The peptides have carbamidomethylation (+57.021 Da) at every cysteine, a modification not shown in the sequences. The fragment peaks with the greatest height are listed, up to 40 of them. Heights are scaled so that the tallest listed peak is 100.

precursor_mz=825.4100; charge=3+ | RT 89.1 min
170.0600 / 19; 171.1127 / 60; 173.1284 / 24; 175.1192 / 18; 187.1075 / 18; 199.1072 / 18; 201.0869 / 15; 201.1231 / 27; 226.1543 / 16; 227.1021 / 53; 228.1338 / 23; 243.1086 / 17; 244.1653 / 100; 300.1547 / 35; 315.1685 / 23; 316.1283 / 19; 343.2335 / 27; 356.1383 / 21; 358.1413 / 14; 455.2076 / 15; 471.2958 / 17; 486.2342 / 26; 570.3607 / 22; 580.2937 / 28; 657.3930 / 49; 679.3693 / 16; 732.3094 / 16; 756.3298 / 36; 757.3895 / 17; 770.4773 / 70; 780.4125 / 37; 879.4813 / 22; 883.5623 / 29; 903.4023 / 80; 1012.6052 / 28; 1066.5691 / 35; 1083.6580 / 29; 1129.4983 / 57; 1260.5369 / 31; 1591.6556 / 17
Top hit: SHMVSVDFPEMMAEIISVQVPK (confidence 99%)
Molecular formula: C109H176N26O33S3
Calculated monoisotopic mass: 2473.2055 Da
Bonds covered: 14 of 21
Protein: Androgen receptor (AR, P10275)
Protein positions: 885-906
Order not fixed by the main ion series: S1-M3, S5-D7, P9-E10, M12-A13, P21-K22
Ion assignments: 244.1653 [y2] | 343.2335 [y3] | 471.2958 [y4] | 570.3607 [y5] | 657.3930 [y6] | 770.4773 [y7] | 883.5623 [y8] | 1012.6052 [y9] | 356.1383 [b3] | 455.2076 [b4] | 756.3298 [b7] | 903.4023 [b8] | 1129.4983 [b10] | 1260.5369 [b11] | 1591.6556 [b14] | 226.1543 [y2-H2O] | 173.1284 [int IS-CO] | 187.1075 [int VS] | 199.1072 [int PE-CO] | 201.0869 [int AE] | 201.1231 [int IS] | 227.1021 [int PE] | 228.1338 [int VQ] | 315.1685 [int SVQ] | 358.1413 [int PEM]

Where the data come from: Derived from Homo sapiens. Sample details: material: serum antibodies; extract: desmoglein affinity column unbound fraction; method: LC-MS/MS, Q Exactive Plus. The proteins had been digested by trypsin. MS2 fragmentation method: HCD.